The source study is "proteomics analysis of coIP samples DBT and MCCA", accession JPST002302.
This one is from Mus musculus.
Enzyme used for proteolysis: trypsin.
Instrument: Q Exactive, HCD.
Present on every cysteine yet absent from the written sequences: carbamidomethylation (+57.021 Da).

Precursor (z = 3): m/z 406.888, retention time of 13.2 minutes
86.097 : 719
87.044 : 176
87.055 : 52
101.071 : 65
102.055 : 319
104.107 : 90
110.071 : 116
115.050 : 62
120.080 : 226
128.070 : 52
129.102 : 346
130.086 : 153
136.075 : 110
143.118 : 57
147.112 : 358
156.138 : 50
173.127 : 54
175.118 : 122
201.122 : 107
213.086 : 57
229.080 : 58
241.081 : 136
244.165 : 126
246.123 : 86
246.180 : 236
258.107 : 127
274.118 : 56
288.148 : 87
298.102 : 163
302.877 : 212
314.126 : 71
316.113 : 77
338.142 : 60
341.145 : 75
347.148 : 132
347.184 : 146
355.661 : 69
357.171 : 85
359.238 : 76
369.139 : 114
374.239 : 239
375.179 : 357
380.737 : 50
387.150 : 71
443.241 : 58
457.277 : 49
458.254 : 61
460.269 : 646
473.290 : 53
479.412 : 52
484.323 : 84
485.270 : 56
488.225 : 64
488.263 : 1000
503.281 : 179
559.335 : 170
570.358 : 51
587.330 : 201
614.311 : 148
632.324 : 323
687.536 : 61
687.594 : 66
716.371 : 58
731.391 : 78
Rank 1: RMSLVEEGAVK (0.99)
Formula: C51H91N15O17S | Explained intensity: 67% | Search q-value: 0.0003 | Precursor neutral mass: 1217.642 Da
Assignments:
- y1, 147.112
- y2, 246.180
- y4, 374.239
- y5, 503.281
- y6, 632.324
- y7, 731.391
- b2, 288.148
- b3, 375.179
- b4, 488.263
- b5, 587.330
- b6, 716.371
- y1-H2O, 129.102
- y1-NH3, 130.086
- y5-H2O, 485.270
- y6-H2O, 614.311
- b3-H2O, 357.171
- a3, 347.184
- a4, 460.269
- a5, 559.335
- internal-SL-CO, 173.127
- internal-SL, 201.122
- internal-EGA, 258.107
- internal-EEG-H2O, 298.102
- internal-EEG, 316.113
- internal-EEGA, 387.150
- immonium L/I, 86.097
- immonium E, 102.055